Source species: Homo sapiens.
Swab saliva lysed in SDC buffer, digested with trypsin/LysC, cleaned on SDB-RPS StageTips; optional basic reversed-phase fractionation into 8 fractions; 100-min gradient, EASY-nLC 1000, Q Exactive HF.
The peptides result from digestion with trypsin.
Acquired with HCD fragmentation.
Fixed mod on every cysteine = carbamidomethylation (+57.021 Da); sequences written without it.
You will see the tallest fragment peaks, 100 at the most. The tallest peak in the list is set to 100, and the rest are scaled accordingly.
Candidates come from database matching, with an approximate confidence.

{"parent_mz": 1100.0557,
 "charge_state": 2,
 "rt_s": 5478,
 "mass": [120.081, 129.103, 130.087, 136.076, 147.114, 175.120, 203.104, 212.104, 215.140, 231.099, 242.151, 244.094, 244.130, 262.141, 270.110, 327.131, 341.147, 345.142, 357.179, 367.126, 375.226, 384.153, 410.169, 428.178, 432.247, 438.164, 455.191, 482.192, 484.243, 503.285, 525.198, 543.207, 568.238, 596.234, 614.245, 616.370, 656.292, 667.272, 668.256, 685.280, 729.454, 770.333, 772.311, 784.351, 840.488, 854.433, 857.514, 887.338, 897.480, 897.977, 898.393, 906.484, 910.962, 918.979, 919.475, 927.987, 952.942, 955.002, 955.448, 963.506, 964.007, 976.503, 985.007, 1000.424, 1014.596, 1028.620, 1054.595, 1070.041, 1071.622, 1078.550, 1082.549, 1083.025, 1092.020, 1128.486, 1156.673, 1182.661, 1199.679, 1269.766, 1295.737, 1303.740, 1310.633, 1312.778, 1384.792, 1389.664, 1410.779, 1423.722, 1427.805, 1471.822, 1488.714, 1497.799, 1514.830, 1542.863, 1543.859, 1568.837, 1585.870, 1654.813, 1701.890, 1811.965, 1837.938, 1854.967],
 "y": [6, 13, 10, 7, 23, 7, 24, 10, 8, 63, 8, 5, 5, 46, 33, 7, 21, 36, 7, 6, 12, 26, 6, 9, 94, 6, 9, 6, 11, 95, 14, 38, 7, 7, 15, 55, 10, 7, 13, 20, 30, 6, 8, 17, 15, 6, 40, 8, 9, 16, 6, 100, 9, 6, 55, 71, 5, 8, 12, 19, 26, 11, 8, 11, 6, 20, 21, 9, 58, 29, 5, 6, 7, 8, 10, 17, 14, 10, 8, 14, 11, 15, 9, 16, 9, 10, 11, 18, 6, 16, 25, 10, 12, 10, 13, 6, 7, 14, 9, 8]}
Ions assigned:
147.114	y1
262.141	y2
375.226	y3
432.247	y4
503.285	y5
616.370	y6
729.454	y7
857.514	y8
1014.596	y9
1071.622	y10
1199.679	y11
1427.805	y13
1514.830	y14
1585.870	y15
1854.967	y18
927.987	y18²⁺
985.007	y19²⁺
231.099	b2
345.142	b3
614.245	b6
685.280	b7
772.311	b8
887.338	b9
1000.424	b10
1128.486	b11
129.103	y1-H2O
130.087	y1-NH3
244.130	y2-H2O
840.488	y8-NH3
1054.595	y10-NH3
1182.661	y11-NH3
1295.737	y12-NH3
1410.779	y13-NH3
1497.799	y14-NH3
1568.837	y15-NH3
1837.938	y18-NH3
918.979	y18-H2O²⁺
919.475	y18-NH3²⁺
976.503	y19-NH3²⁺
327.131	b3-H2O
482.192	b5-NH3
596.234	b6-H2O
667.272	b7-H2O
668.256	b7-NH3
203.104	a2
212.104	NP internal
242.151	LQ internal
244.094	EN internal
270.110	PGD internal
341.147	ENP internal
357.179	DLQ internal
384.153	NPGD internal
428.178	PGDAS internal
543.207	PGDASD internal
Matches:
1) TENPGDASDLQGR(cit)QLLAGLDK - 75%
2) TENPGDASDLQGRQ(deam)LLAGLDK - 20%
These differ only in where the modification sits.
From protein: Periplakin (PPL, O60437) | Position in protein: 493-513